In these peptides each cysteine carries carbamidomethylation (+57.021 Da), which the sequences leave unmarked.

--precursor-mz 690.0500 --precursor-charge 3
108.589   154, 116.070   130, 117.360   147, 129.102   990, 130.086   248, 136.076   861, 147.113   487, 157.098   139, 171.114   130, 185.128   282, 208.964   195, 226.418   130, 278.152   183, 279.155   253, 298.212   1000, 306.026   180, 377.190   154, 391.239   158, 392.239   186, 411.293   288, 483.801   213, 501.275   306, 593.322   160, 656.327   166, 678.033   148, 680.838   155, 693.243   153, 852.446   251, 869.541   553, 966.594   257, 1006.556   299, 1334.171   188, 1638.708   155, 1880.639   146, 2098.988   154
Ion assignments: no ion series assigned
Interpretation: no reliable match
Observed mass: 2067.128 Da

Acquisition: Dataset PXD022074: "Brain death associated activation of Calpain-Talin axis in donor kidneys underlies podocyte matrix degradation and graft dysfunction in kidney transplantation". Source organism: Homo sapiens. Digestion was done with trypsin. Spectrometer: Q Exactive HF.